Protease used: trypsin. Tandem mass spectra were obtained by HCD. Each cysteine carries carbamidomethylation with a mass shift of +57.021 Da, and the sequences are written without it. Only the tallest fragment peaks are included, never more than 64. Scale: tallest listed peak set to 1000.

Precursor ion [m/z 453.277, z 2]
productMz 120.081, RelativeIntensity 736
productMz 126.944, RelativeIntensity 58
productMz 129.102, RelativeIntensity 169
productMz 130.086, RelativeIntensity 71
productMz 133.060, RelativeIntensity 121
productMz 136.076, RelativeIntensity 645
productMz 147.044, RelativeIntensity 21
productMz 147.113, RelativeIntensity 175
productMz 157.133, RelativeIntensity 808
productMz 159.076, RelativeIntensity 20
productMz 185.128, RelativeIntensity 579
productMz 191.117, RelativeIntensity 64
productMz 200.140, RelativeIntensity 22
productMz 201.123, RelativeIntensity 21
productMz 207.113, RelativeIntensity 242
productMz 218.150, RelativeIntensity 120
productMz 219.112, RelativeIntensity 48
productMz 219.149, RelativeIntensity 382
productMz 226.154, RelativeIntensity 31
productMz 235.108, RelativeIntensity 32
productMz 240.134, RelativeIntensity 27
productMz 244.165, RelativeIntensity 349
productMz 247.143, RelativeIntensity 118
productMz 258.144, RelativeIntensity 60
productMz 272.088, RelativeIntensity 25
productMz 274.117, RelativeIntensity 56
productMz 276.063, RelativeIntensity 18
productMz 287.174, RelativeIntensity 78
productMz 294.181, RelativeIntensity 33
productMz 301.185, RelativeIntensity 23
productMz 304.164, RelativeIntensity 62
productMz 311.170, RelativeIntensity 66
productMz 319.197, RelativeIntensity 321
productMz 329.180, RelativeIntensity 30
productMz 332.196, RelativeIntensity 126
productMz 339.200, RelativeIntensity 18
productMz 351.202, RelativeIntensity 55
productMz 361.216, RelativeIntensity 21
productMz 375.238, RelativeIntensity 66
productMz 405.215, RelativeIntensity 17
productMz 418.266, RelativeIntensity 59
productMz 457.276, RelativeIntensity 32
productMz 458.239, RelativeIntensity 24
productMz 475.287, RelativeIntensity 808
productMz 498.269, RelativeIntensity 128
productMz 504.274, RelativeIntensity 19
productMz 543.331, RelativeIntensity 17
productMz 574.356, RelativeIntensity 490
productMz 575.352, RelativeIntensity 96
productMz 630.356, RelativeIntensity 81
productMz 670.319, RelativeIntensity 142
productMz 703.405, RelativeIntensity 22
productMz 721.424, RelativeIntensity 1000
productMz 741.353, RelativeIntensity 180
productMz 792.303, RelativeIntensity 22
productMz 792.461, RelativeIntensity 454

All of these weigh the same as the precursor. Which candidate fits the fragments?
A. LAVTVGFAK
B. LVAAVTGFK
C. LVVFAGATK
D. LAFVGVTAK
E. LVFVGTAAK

Option D.

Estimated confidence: 0.99
Peaks accounted for:
- 147.113: y1
- 218.150: y2
- 319.197: y3
- 418.266: y4
- 475.287: y5
- 574.356: y6
- 721.424: y7
- 361.216: y7++
- 792.461: y8
- 185.128: b2
- 332.196: b3
- 129.102: y1-H2O
- 130.086: y1-NH3
- 200.140: y2-H2O
- 201.123: y2-NH3
- 301.185: y3-H2O
- 457.276: y5-H2O
- 157.133: a2
- 191.117: int. AF-CO
- 219.112: int. AF
- 219.149: int. FV-CO
- 240.134: int. GVT-H2O
- 247.143: int. FV
- 258.144: int. GVT
- 304.164: int. FVG
- 329.180: int. GVTA
- 120.081: imm. F